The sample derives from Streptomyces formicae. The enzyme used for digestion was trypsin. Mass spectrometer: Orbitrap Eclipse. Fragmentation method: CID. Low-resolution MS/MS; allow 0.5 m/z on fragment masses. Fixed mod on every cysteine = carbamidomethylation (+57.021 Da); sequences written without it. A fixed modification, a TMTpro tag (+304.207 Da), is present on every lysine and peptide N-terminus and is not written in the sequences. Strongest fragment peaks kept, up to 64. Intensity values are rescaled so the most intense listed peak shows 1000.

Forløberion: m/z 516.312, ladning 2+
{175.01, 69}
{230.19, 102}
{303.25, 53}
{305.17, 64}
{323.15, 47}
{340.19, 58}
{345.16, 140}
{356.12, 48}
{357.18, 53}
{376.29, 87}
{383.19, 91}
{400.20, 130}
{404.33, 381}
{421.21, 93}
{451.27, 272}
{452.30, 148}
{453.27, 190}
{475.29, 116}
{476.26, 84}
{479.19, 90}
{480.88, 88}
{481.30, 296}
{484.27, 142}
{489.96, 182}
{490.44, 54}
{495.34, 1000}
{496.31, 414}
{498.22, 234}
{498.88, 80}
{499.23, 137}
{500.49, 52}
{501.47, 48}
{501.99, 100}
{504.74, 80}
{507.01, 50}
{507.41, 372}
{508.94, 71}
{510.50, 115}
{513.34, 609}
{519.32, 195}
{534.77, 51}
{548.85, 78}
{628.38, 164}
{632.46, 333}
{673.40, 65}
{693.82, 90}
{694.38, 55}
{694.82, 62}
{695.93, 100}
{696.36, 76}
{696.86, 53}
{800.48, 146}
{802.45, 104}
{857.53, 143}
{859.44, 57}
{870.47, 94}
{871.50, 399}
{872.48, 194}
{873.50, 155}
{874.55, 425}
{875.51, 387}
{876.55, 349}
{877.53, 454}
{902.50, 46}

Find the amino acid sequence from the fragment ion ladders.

The precursor at m/z 516.312, charge 2+, has a neutral mass of 1030.609 Da.

The y-ion series, read from the C-terminus, with a start of 19.018 (water plus a proton):
y1 175.01: +155.99 = R
y ion 303.25: +128.24 = maybe Q, or A + G; order not shown
y ion 400.20: +96.95 = P
y ion 513.34: +113.14 = L/I
y ion 628.38: +115.04 = D
Delta (MH+ - last y): 403.24 = V with the terminal +304.21

Take a proton (1.007) as the start and read the b series from the N-terminus:
b1 404.33: +403.32 = V with the terminal +304.21
b2 519.32: +114.99 = D
b3 632.46: +113.14 = L/I
b5 800.48: +168.02 = maybe A + P; order not shown
b6 857.53: +57.05 = G
Beyond the last b ion, up to the whole peptide (MH+, less water): 156.08 = R

Between the cleavages of b 800.48 and y 303.25, by the precursor mass: 71.11 = A

Sequence matched: VDLPAGR (theoretical mass 1030.610 Da). These steps cannot tell L from I.

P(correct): 0.99
Labelled peaks:
  175.01 y1
  303.25 y3
  400.20 y4
  513.34 y5
  628.38 y6
  404.33 b1
  519.32 b2
  632.46 b3
  800.48 b5
  857.53 b6
  383.19 y4-17
  376.29 a1
  507.41 precursor-18^2